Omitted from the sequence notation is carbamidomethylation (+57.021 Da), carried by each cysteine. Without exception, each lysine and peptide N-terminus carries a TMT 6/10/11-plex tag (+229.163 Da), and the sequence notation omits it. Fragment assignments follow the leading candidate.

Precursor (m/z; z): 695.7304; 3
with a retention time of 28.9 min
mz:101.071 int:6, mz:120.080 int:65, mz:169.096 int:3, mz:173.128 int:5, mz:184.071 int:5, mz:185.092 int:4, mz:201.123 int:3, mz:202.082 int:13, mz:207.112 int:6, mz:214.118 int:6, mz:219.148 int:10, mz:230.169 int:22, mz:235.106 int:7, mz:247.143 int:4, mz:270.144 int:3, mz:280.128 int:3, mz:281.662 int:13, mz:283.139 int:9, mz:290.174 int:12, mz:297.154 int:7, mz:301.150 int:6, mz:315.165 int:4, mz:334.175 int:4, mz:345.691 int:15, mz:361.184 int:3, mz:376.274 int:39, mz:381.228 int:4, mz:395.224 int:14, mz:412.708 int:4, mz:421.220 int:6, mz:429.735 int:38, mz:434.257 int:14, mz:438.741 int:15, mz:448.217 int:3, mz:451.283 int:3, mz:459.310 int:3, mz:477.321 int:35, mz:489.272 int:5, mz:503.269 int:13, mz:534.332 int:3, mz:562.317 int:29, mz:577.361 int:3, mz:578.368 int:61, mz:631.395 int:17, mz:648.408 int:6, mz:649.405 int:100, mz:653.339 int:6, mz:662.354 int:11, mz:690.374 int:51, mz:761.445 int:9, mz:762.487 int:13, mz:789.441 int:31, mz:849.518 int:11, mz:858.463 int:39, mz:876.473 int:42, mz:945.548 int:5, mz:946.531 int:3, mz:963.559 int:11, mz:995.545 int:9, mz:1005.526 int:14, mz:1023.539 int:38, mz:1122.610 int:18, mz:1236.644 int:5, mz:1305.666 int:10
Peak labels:
376.274 y1+ +K
477.321 y2+ +T
578.368 y3+ +T
649.405 y4+ +A
762.487 y5+ +I
849.518 y6+ +S
963.559 y7+ +N
434.257 b2+ +GF
562.317 b3+ +Q
690.374 b4+ +Q
789.441 b5+ +V
876.473 b6+ +S
1023.539 b7+ +F
1122.610 b8+ +V
1236.644 b9+ +N
459.310 y2-H2O+
631.395 y4-H2O+
945.548 y7-H2O+
946.531 y7-NH3+
858.463 b6-H2O+
1005.526 b7-H2O+
1305.666 b10-H2O+
761.445 a5+
995.545 a7+
173.128 internal-SI-CO
184.071 internal-NS-H2O
201.123 internal-SI
202.082 internal-NS
207.112 internal-SF-CO
214.118 internal-VN
219.148 internal-FV-CO
235.106 internal-SF
247.143 internal-FV
283.139 internal-VNS-H2O
297.154 internal-QVS-H2O
301.150 internal-VNS
315.165 internal-QVS
334.175 internal-VSF
361.184 internal-FVN
448.217 internal-SFVN
101.071 Q immonium
120.080 F immonium
230.169 tag ion
Putative peptide: GFQQVSFVNSIATTK
Conf.: very high
Mods: only the fixed ones
Chemical formula: C89[13C]8H155N21[15N]2O27
Calculated mass: 2084.1672 Da
Mass error: +1.0 ppm
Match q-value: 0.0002
Source protein: DNA topoisomerase 2-alpha (TOP2A, O42130)
Residues whose order the peaks leave open: G1-F2

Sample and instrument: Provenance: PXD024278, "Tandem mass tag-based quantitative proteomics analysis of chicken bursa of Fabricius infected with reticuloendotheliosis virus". The analysed material came from Gallus gallus. Bursa ground in liquid nitrogen, TCA/acetone precipitation, SDS lysis, trypsin digestion, TMT labelling and pooling, high-pH reversed-phase fractionation into 6 fractions; nanoLC (EASY-nLC 1000) Q Exactive Plus DDA. Sample conditions: strain: specific-pathogen-free chicken; material: bursa of Fabricius; fraction: 5. The peptides result from digestion with trypsin. The peptide ions were fragmented by HCD; the mass spectrometer was Q Exactive Plus.